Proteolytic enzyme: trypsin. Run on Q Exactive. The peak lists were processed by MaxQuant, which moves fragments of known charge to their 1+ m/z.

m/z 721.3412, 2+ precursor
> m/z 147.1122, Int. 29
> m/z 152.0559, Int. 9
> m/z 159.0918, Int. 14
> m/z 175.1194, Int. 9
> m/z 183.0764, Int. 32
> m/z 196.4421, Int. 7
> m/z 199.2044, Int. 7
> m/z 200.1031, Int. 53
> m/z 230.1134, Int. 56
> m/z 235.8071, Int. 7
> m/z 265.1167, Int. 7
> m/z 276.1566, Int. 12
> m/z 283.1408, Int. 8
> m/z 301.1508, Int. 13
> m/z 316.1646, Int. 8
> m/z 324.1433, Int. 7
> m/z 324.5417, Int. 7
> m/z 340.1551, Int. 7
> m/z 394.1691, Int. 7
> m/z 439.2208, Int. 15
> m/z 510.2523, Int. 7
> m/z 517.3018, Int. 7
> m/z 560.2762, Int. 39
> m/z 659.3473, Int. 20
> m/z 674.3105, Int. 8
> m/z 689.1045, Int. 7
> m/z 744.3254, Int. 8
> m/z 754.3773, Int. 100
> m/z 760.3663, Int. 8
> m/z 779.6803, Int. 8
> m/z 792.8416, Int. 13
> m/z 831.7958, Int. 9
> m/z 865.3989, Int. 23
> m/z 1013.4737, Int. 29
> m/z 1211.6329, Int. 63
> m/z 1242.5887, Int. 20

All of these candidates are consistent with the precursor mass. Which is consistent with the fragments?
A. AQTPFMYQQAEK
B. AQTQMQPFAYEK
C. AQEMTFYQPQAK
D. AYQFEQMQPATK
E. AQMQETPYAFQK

Answer: B (AQTQMQPFAYEK).

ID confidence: 99%
Fragment matches:
| m/z | ion |
|---|---|
| 147.1122 | y1 |
| 183.0764 | b2-NH3 |
| 200.1031 | b2 |
| 230.1134 | internal QT |
| 276.1566 | y2 |
| 283.1408 | b3-H2O |
| 301.1508 | b3 |
| 316.1646 | internal PFA |
| 439.2208 | y3 |
| 510.2523 | y4 |
| 754.3773 | y6 |
| 865.3989 | y7-NH3 |
| 1013.4737 | y8 |
| 1242.5887 | y10 |